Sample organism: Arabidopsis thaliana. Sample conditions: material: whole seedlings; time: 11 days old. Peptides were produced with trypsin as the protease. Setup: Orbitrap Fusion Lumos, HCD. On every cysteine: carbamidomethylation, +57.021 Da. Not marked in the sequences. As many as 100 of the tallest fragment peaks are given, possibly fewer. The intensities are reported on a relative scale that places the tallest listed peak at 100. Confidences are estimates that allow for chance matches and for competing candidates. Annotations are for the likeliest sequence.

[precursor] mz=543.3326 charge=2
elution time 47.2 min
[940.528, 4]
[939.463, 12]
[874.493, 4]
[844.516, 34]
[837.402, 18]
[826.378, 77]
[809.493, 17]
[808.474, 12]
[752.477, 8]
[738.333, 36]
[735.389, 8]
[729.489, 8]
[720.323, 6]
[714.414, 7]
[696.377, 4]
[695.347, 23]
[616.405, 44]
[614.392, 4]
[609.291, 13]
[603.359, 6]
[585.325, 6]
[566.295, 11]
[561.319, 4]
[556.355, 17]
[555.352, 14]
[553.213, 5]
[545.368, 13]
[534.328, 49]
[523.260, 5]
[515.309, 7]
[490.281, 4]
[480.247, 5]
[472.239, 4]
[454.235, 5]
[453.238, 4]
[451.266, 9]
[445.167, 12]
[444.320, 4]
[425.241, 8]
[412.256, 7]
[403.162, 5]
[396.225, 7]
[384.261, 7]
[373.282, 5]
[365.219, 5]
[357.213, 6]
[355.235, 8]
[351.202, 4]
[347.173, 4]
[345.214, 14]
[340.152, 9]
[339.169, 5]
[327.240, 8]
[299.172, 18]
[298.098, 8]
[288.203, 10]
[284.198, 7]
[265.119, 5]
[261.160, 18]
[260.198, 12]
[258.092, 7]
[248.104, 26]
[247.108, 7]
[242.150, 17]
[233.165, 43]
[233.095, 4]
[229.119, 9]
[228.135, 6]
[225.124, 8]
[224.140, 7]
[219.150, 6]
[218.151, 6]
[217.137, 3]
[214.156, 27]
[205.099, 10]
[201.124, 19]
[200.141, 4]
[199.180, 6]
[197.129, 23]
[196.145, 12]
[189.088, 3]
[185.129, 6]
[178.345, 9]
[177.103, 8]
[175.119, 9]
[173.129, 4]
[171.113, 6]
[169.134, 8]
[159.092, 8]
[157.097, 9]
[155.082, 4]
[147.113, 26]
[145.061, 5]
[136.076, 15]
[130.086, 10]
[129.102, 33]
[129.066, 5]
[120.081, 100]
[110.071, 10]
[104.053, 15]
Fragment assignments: y1-H2O = 129.102, y1-NH3 = 130.086, y1 = 147.113, a2 = 214.156, b2-H2O = 224.140, b2-NH3 = 225.124, b2 = 242.150, y2 = 260.198, b3-H2O = 339.169, b3-NH3 = 340.152, int IATA = 357.213, y3 = 373.282, y4 = 444.320, b4-NH3 = 453.238, parent-H2O^2+ = 534.328, y5 = 545.368, y6 = 616.405, y7 = 729.489, y8 = 844.516
Candidate peptides:
  QIDIATALIK (99%)
Modified residues: none
Chemical formula: C49H88N12O15
Monoisotopic mass: 1084.6492 Da
Matched intensity: 26%
Cleavages seen: 8 of 9
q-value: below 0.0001
Order taken from the database: Q1-I2
Likely interfering peptide: FLMEDLYR, 2+, precursor 543.77. Ions: y1 = 175.119, b2 = 261.160, y3 = 451.266, y4 = 566.295, y6 = 826.378, y7 = 939.463